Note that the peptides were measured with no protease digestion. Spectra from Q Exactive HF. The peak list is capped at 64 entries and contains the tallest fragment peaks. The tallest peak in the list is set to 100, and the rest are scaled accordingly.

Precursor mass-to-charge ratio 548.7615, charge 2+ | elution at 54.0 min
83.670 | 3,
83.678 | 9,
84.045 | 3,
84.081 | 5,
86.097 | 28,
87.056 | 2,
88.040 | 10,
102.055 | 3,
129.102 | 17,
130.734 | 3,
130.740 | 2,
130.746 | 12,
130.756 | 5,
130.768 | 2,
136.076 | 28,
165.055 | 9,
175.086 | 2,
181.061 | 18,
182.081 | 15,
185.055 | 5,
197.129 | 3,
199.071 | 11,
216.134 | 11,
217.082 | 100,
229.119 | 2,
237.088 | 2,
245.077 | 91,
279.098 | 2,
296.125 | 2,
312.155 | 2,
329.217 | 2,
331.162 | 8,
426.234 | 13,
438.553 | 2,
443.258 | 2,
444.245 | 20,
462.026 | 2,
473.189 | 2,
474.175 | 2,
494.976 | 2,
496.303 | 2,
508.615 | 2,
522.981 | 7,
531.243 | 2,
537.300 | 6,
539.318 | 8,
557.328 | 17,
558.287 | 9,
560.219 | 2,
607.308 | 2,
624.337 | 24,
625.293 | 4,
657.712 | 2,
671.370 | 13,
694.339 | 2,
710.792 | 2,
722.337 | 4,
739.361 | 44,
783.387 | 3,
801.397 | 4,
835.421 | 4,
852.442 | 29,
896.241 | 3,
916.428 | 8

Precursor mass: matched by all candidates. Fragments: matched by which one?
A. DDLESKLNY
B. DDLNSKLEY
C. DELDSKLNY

C, namely DELDSKLNY.

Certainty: 0.99
Assignments: y1 = 182.08; y2 = 296.13; y4 = 537.30; y5 = 624.34; y6 = 739.36; y7 = 852.44; b2 = 245.08; b4 = 473.19; b5 = 560.22; b7 = 801.40; y2-NH3 = 279.10; y5-NH3 = 607.31; y6-NH3 = 722.34; y7-NH3 = 835.42; b7-H2O = 783.39; a1 = 88.04; a2 = 217.08; int. SK = 216.13; int. LD = 229.12; int. SKL = 329.22; int. DSK = 331.16; int. SKLN = 443.26; int. LDSK = 444.25; immonium E-H2O = 84.05; immonium K-NH3 = 84.08; immonium L/I = 86.10; immonium N = 87.06; immonium E = 102.06; immonium Y = 136.08